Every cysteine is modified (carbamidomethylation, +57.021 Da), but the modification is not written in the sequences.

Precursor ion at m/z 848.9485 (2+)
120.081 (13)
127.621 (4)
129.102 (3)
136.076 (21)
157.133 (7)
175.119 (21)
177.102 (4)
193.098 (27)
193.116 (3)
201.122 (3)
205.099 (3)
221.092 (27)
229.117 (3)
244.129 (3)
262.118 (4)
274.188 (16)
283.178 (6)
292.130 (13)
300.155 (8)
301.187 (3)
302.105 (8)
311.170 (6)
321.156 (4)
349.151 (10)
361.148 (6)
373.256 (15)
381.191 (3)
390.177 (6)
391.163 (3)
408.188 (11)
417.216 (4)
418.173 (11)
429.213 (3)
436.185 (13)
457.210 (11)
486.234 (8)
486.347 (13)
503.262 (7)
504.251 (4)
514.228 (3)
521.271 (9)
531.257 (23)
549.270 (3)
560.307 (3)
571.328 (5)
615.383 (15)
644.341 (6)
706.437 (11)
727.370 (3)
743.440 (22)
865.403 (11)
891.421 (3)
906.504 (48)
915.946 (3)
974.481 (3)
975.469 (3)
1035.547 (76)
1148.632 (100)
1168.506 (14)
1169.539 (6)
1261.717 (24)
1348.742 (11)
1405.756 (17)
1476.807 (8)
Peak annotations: immonium Y 136.08 | y1 175.12 | a2 193.10 | int(SI) 201.12 | b2 221.09 | y2 274.19 | b3 292.13 | a4 321.16 | b4 349.15 | y3 373.26 | a5 408.19 | b5-H2O 418.17 | b5 436.19 | a6 521.27 | b6-H2O 531.26 | b6 549.27 | y5 615.38 | b7-H2O 644.34 | y6 743.44 | y7 906.50 | y8 1035.55 | y9 1148.63 | y10 1261.72 | y11 1348.74 | y13 1476.81
Possible sequences:
* GYAGSILEYQELVVR, probability 99%
Formula: C77H121N19O24 | Precursor error: -0.4 ppm | Matched intensity: 70% | Backbone bonds with an ion: 12 of 14 | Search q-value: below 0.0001 | Observed mass: 1695.882 Da | Residues whose order the peaks leave open: G1-Y2, E11-L12

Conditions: This one is from Arabidopsis thaliana. Experimental condition: strain: Columbia-0; genotype: wild type. Protease for the digest: trypsin. Acquisition details: instrument Q Exactive HF, fragmentation HCD.